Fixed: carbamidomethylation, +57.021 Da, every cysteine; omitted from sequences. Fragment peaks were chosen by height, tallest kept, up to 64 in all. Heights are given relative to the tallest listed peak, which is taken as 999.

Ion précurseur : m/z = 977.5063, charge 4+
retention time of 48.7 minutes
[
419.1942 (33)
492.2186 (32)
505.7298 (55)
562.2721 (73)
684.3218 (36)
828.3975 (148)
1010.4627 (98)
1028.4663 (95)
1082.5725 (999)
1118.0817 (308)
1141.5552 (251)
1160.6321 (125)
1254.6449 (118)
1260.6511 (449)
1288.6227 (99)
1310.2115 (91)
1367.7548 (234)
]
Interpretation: RASEN(deam)GPDLSIFVGDLAPDVSDAVLLETFAGRYPSVK (confidence 50%)
Peak assignments:
1254.64 y(11)
1367.75 y(12)
1082.57 y(20)++
1118.08 y(21)++
1260.65 y(24)++
1310.21 y(25)++
1028.47 b(10)
1141.56 b(11)
1288.62 b(12)
1010.46 b(10)-H2O
505.73 b(10)-H2O++
562.27 b(11)-H2O++
828.40 b(16)-NH3++
419.19 internal FVGD

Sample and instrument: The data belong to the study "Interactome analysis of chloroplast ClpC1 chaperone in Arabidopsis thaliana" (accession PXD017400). The sample under study is from Arabidopsis thaliana. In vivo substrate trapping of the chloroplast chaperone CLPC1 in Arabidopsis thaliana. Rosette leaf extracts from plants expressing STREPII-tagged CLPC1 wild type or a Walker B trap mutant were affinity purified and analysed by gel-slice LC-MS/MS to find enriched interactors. Protease for the digest: trypsin. Instrument = Q Exactive.